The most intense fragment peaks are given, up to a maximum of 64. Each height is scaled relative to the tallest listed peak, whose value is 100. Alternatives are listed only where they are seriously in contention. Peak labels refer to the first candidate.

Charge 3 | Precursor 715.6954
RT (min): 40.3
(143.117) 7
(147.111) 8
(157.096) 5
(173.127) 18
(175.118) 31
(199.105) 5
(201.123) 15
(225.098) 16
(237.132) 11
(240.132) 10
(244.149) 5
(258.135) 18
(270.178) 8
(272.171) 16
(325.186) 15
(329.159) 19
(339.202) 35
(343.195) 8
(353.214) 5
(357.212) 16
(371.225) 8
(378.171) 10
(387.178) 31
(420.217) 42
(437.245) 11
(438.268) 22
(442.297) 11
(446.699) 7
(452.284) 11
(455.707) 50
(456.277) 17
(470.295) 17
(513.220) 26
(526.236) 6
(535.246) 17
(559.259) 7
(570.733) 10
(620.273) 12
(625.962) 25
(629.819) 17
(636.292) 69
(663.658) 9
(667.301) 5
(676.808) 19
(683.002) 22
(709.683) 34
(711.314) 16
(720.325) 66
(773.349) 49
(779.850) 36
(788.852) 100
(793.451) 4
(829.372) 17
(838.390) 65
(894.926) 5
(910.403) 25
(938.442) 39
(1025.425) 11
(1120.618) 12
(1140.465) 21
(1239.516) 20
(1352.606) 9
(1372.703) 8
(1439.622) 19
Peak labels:
157.10 b2
173.13 LS-CO internal
175.12 y1
201.12 LS internal
225.10 HS internal
237.13 VH internal
270.18 b3
339.20 b4-H2O
357.21 b4
371.23 GLSI internal
378.17 y7-H2O²⁺
387.18 y7²⁺
420.22 y4
437.25 SIVH internal
442.30 a5
446.70 y8-H2O²⁺
452.28 b5-H2O
455.71 y8²⁺
470.30 b5
513.22 y9²⁺
535.25 y5
570.73 y10²⁺
620.27 y11²⁺
625.96 y17³⁺
636.29 y6
663.66 y18³⁺
676.81 y12²⁺
709.68 precursor-H2O³⁺
711.31 y13-H2O²⁺
720.33 y13²⁺
773.35 y7
779.85 y14-H2O²⁺
788.85 y14²⁺
793.45 b8
829.37 y15-H2O²⁺
838.39 y15²⁺
894.93 y16²⁺
910.40 y8
938.44 y17²⁺
1025.43 y9
1120.62 b11
1140.47 y10
1239.52 y11
1352.61 y12
1372.70 b13
1439.62 y13
Top hit: VGLSIVHSLVDDHHTDSSAR, probability 0.99
Modifications: none | Chemical formula: C90H145N29O32 | Calculated monoisotopic mass: 2144.0610 Da | Mass error: +1.5 ppm | Explained intensity: 84%

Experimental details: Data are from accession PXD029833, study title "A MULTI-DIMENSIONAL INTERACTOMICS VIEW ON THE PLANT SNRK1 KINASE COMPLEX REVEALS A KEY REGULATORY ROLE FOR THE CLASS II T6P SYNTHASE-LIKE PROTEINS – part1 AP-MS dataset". Sample origin: Arabidopsis thaliana. Enzyme used for proteolysis: trypsin.